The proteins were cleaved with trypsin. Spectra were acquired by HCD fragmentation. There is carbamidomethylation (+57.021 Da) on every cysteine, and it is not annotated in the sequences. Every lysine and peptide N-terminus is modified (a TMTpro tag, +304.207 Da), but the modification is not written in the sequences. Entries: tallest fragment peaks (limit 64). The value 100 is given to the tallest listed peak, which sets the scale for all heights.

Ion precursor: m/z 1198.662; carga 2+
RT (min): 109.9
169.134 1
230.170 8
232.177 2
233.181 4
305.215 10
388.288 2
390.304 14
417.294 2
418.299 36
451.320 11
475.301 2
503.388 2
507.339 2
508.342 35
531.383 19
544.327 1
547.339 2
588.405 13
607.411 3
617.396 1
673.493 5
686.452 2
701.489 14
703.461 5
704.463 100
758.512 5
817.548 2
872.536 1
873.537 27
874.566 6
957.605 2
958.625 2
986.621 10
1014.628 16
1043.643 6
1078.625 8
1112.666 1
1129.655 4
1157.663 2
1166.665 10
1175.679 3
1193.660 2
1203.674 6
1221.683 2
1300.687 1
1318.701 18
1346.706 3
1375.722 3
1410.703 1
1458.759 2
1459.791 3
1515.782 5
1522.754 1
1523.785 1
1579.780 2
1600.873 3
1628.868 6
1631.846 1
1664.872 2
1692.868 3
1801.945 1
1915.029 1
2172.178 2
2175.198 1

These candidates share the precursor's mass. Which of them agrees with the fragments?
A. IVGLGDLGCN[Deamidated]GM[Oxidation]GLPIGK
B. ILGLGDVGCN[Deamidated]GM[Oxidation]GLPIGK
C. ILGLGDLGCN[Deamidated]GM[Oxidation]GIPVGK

Answer: C
For the b and y ions, the match counts are 3 for A, 9 for B and 24 for C.

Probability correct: 99%
Ion assignments:
* 704.46 = y4
* 418.30 = b1
* 508.34 = y2
* 873.54 = b6
* 531.38 = b2
* 1318.70 = b10
* 1014.63 = y8-CH4SO
* 701.49 = b4
* 390.30 = a1
* 588.41 = b3
* 451.32 = y1
* 986.62 = b7
* 305.22 = cleaved tag
* 1166.67 = precursor-CH4SO^2
* 1078.63 = y8
* 1043.64 = b8
* 874.57 = y6
* 1203.67 = b9
* 1628.87 = b14-CH4SO
* 673.49 = a4
* 758.51 = b5
* 1515.78 = b13-CH4SO
* 1129.66 = y9-CH4SO
* 1692.87 = b14
* 607.41 = y3
* 1459.79 = y12-CH4SO
* 1375.72 = b11
* 1175.68 = a9
* 1346.71 = y11-CH4SO
* 817.55 = y5
* 1579.78 = b13
* 1193.66 = y9
* 686.45 = y4-H2O
* 958.63 = a7
* 957.61 = y7-CH4SO
* 1664.87 = a14
* 1458.76 = b12-CH4SO
* 503.39 = a2
* 1523.79 = y12
* 1631.85 = y14-CH4SO
* 1410.70 = y11
* 1801.95 = y16-CH4SO
* 1300.69 = b10-H2O
* 1522.75 = b12
* 1915.03 = y17-CH4SO